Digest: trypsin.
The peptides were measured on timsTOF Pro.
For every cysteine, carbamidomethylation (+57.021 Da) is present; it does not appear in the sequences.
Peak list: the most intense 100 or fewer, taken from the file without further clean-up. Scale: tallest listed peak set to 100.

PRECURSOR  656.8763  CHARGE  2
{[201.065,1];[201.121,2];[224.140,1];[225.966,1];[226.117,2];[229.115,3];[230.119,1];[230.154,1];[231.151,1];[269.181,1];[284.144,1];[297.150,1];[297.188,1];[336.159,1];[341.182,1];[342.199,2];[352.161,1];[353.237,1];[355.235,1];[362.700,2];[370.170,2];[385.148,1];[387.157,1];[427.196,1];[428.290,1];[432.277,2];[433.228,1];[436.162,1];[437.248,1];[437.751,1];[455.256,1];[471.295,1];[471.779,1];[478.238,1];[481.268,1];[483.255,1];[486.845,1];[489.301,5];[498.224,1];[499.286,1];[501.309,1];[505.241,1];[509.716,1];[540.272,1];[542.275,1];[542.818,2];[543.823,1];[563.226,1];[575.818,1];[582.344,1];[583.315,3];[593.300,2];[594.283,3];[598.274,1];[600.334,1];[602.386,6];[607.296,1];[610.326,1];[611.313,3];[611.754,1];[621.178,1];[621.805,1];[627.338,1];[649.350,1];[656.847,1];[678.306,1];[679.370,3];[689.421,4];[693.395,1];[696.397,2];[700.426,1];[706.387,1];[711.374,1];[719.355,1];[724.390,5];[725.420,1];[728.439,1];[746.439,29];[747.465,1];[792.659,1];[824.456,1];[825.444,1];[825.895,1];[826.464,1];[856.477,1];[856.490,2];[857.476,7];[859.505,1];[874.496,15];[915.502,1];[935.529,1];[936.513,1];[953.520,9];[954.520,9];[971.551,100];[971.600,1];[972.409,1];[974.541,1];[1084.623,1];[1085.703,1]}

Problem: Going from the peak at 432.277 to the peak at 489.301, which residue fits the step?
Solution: The spacing of 57.024 matches glycine (G), whose residue mass is 57.021.

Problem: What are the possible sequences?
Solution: DLLPQGSIGALTK (confidence 0.99)

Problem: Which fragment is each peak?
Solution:
971.551,y10
746.439,y8
874.496,y9
954.520,y10-NH3
953.520,y10-H2O
857.476,y9-NH3
602.386,y6
489.301,y5
689.421,y7
229.115,b2
370.170,internal-PQGS
856.490,y9-H2O
226.117,internal-PQ
201.121,a2
342.199,b3
542.818,y11^2
432.277,y4
437.751,y9^2
230.154,y2-H2O
1084.623,y11
728.439,y8-H2O
824.456,b8
711.374,b7
483.255,internal-PQGSI
540.272,internal-PQGSIG
607.296,b6-NH3
471.295,y5-H2O

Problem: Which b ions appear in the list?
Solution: b2, b3, b7 and b8.

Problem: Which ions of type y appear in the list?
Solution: y4, y5, y6, y7, y8, y9, y10 and y11.